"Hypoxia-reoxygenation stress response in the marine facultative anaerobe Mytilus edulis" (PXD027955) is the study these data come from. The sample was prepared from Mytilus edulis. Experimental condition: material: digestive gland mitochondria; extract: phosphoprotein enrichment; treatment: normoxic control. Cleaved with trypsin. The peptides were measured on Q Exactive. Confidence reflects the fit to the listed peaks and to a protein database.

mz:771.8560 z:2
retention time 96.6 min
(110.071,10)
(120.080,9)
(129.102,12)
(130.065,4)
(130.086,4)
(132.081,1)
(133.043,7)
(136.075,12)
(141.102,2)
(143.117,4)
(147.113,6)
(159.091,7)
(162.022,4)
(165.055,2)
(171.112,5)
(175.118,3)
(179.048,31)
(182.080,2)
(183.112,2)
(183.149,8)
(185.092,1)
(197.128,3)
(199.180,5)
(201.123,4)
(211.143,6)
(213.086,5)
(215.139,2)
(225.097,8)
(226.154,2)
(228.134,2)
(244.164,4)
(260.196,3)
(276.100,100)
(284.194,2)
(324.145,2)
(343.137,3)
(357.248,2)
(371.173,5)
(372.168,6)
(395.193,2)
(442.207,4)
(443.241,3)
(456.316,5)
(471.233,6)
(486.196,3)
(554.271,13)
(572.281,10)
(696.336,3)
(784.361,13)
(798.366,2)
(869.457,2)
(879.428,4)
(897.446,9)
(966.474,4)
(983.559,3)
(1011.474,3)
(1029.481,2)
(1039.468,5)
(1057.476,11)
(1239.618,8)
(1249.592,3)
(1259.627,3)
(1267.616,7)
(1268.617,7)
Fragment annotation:
179.05  y1
276.10  y2
225.10  b2
372.17  b3
471.23  b4
572.28  b5
784.36  b7
897.45  b8
1057.48  b9
1267.62  b11
371.17  y3-H2O
554.27  b5-H2O
879.43  b8-H2O
1039.47  b9-H2O
1249.59  b11-H2O
443.24  a4
1029.48  a9
1239.62  a11
183.11  int VT-H2O
183.15  int PL-CO
185.09  int PD-CO
201.12  int VT
211.14  int PL
213.09  int PD
696.34  int PDIC(cam)PL
110.07  imm. H
120.08  imm. F
133.04  imm. C(cam)
1268.62  b11 M+1
Peptide: HSFVTPDIC(cam)PLPC(cam) (prob. 99%)
PTMs: carbamidomethylation on C9 and carbamidomethylation on C13 | Error: -2.1 ppm | Explained intensity: 71% | Cleavages seen: 9 of 12 | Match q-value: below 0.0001 | Organism: Mytilus edulis | Observed mass: 1541.697 Da